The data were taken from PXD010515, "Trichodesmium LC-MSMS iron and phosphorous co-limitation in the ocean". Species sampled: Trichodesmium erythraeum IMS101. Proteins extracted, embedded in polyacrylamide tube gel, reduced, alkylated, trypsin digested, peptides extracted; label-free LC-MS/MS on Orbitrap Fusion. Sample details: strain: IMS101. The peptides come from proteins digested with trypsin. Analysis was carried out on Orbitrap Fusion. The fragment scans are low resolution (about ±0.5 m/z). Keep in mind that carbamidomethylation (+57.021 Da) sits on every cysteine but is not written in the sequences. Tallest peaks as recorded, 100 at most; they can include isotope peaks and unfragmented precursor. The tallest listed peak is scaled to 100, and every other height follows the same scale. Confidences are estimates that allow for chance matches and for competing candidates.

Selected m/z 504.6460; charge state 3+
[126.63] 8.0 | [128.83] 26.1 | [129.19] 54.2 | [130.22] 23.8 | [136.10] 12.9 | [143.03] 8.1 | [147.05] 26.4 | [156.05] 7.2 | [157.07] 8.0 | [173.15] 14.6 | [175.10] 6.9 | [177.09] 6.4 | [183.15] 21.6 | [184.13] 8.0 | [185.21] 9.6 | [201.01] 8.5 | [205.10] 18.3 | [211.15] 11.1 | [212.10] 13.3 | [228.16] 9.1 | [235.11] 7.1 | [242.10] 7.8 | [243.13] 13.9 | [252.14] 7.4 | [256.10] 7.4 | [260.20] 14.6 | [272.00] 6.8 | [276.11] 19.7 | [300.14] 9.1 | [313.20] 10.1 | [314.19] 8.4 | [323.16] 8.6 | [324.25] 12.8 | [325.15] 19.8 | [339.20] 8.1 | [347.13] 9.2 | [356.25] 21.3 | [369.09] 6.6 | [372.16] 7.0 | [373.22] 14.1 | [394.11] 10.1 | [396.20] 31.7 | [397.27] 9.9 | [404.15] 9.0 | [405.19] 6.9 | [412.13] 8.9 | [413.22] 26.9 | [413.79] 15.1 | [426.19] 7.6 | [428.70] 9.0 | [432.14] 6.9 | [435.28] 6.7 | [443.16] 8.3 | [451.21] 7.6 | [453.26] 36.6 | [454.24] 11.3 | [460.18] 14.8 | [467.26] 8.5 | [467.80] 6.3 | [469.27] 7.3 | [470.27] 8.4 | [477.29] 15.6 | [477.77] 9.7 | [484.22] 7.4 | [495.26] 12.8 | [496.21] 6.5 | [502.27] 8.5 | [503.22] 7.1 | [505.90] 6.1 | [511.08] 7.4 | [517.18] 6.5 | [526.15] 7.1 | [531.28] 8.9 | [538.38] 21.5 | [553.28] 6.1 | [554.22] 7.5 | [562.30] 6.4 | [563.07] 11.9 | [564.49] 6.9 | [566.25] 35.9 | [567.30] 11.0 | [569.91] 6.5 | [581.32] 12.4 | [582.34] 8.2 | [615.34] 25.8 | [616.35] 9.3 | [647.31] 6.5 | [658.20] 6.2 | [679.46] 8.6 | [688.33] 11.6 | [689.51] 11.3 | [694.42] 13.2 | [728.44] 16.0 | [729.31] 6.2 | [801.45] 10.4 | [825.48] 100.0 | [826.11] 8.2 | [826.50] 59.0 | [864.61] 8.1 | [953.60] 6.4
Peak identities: 147.05 y1; 260.20 y2; 373.22 y3; 502.27 y4; 615.34 y5; 728.44 y6; 825.48 y7; 953.60 y8; 477.29 y8++; 562.30 y10++; 205.10 b2; 276.11 b3; 460.18 b5; 129.19 y1-H2O; 242.10 y2-H2O; 243.13 y2-NH3; 356.25 y3-NH3; 484.22 y4-H2O; 177.09 a2; 432.14 a5; 531.28 a6; 413.22 y7++ or y11+++; 616.35 y5 isotope; 729.31 y6 isotope
Putative peptide: M(+15.99)GALAVKPLLEIIK
Confidence: 99%
Other contenders: n/a
Molecular formula: C70H126N16O18S; Precursor error: +0.3 ppm; Source protein: PBS lyase HEAT-like repeat (Tery_0987, Q117F7); Position in protein: 126-139; Organism: Trichodesmium erythraeum; Residues whose order the peaks leave open: M1-G2